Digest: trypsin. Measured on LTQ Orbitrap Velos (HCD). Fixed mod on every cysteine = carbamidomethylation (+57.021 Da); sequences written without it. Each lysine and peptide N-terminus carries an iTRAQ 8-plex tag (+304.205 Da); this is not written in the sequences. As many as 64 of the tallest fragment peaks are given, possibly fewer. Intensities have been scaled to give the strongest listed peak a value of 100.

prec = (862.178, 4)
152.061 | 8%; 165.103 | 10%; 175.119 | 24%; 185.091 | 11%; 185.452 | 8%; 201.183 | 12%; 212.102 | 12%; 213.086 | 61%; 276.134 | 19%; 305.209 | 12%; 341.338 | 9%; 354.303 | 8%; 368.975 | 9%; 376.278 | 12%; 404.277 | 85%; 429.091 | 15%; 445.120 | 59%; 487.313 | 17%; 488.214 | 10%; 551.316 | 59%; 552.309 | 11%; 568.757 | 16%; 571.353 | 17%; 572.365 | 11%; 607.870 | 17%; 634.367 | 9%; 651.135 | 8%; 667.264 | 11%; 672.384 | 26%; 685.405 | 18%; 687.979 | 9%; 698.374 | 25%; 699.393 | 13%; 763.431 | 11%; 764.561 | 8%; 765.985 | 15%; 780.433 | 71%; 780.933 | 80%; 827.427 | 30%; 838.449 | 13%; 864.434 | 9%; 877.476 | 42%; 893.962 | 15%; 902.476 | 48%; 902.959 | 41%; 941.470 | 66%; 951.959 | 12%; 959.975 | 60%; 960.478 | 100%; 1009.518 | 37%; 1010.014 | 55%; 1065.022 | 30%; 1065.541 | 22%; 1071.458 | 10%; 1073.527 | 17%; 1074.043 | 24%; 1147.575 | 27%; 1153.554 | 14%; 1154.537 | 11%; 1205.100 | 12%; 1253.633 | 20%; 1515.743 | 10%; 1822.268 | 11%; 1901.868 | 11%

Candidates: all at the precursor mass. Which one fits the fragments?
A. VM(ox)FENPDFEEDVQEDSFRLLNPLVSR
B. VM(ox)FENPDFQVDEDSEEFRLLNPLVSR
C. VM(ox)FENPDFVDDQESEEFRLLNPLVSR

Answer B: VM(ox)FENPDFQVDEDSEEFRLLNPLVSR. Ion matches (b and y): 11 for A, 16 for B and 13 for C.

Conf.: confident
Annotated peaks: 175.119 is y1 | 185.091 is int(PD-CO) | 212.102 is int(NP) | 213.086 is int(PD) | 276.134 is int(FQ) | 305.209 is whole tag | 376.278 is a1 | 404.277 is b1 | 487.313 is b2-CH4SO | 488.214 is int(FENP) | 551.316 is b2 | 571.353 is y5 | 572.365 is y5 isotope | 607.870 is y10++ | 672.384 is y11++ | 685.405 is y6 | 698.374 is b3 | 763.431 is b4-CH4SO | 780.433 is y13++ | 780.933 is y13++ isotope | 827.427 is b4 | 877.476 is b5-CH4SO | 893.962 is y15-NH3++ | 902.476 is y15++ | 941.470 is b5 | 959.975 is y16++ | 960.478 is y16++ isotope | 1009.518 is y17++ | 1010.014 is y17++ isotope | 1065.022 is y18-NH3++ | 1065.541 is y18-NH3++ isotope | 1073.527 is y18++ | 1074.043 is y18++ isotope | 1153.554 is b7 | 1901.868 is y16-NH3